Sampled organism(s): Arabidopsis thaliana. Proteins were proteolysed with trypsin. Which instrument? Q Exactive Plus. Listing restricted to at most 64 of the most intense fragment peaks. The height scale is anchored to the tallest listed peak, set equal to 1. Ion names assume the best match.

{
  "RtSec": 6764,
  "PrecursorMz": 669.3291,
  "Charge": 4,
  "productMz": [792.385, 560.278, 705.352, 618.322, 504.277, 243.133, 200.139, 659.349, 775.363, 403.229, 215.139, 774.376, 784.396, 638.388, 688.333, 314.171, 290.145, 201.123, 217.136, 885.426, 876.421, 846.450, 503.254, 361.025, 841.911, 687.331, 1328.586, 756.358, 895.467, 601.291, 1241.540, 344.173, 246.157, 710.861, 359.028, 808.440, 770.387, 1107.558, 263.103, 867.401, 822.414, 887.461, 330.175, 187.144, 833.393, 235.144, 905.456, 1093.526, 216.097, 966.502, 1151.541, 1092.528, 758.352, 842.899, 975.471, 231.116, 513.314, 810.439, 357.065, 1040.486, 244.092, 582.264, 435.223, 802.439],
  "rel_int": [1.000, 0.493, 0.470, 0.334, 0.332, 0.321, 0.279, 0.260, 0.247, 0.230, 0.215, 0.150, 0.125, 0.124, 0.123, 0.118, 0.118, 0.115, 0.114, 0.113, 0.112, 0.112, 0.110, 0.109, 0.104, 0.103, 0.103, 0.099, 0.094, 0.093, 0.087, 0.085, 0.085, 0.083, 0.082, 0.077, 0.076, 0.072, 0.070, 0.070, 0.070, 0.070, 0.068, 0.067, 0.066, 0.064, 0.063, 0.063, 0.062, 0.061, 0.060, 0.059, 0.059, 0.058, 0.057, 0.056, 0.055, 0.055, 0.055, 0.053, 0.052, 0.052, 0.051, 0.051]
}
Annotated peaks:
200.139  int. AK
201.123  int. SL
215.139  a2+
216.097  int. NT
243.133  b2+
263.103  int. DF
290.145  y2+
314.171  b3+
344.173  y6-H2O++
403.229  y3+
504.277  y4+
601.291  y5-NH3+
618.322  y5+
638.388  b6+
688.333  y6-NH3+
705.352  y6+
710.861  b12++
774.376  y7-H2O+
775.363  y7-NH3+
784.396  b13++
792.385  y7+
833.393  b14-NH3++
841.911  b14++
876.421  b15-H2O++
885.426  b15++
887.461  y8-H2O+
905.456  y8+
975.471  y9-NH3+
Top hit: IEAKPVYNKDDFFDSLSSNTIDR
Assignment confidence: near certain, 99%
Other candidates: nothing close
Calculated mass: 2673.2922 Da; Precursor mass error: -1.8 ppm; Explained intensity: 62%; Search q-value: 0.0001; Neutral mass: 2673.287 Da